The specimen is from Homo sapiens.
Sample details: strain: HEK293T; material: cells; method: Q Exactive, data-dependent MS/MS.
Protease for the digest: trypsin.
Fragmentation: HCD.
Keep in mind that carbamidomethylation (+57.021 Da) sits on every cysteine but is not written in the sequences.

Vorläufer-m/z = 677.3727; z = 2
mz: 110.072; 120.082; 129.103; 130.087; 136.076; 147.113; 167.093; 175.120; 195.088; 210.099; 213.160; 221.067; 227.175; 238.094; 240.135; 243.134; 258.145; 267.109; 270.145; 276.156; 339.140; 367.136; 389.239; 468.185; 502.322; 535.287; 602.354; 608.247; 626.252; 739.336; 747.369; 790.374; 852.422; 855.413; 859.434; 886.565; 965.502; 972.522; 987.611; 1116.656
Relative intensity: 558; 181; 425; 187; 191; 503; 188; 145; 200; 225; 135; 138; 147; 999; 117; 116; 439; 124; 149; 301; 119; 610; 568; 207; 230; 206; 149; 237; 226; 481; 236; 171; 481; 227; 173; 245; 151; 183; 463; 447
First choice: [Carbamyl]-GHETSALLILEK, 99%
Chemical formula: C59H100N16O20 | Calculated mass: 1352.7300 Da | Precursor mass error: +0.6 ppm | Matched intensity: 75% | Backbone bonds with an ion: 9 of 11 | Organism: Homo sapiens | Residues the ladder does not order: G1-H2, S5-A6
Fragment ions:
imm H: 110.07
y1-H2O: 129.10
y1-NH3: 130.09
y1: 147.11
a2: 210.10
int. LL: 227.18
b2: 238.09
int. LE: 243.13
y2-H2O: 258.15
int. HE: 267.11
y2: 276.16
a3: 339.14
b3: 367.14
y3: 389.24
b4: 468.19
y4: 502.32
b6-H2O: 608.25
b6: 626.25
b7: 739.34
b8: 852.42
y8: 886.57
b9: 965.50
y9: 987.61
y10: 1116.66